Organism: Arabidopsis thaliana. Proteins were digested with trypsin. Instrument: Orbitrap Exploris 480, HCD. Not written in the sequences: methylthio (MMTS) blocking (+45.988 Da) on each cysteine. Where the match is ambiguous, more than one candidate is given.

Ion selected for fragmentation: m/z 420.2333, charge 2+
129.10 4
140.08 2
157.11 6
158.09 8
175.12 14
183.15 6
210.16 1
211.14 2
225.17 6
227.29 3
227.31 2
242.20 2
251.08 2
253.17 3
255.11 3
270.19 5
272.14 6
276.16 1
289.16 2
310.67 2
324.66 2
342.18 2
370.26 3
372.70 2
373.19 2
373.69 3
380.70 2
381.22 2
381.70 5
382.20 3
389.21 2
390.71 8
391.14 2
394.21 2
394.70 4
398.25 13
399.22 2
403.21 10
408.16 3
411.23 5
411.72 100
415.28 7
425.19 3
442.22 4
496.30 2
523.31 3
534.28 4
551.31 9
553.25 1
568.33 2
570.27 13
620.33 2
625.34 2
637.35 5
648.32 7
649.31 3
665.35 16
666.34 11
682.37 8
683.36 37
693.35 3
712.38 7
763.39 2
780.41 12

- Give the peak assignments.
  y1 +R 175.12; y2 +N 289.16; y3 +H[Oxidation] 442.22; y5 +AG 570.27; y6 +L 683.36; y6++ 342.18; b2 +RL 270.19; b4 +AG 398.25; b5 +H[Oxidation] 551.31; b5++ 276.16; b6 +N 665.35; y1-H2O 157.11; y1-NH3 158.09; y2-NH3 272.14; y3-NH3 425.19; y5-NH3 553.25; y6-NH3 666.34; b2-NH3 253.17; b4-NH3 381.22; b5-NH3 534.28; b6-NH3 648.32; b6-NH3++ 324.66; a2 242.20; a4 370.26; a5 523.31; a6 637.35; prec-H2O++ 411.23; prec-NH3++ 411.72

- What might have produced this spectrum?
  RLAGH[Oxidation]NR
Estimated confidence: 0.90
Could also be: none

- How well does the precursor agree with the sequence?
  Calc. m/z 420.2334, error -0.2 ppm.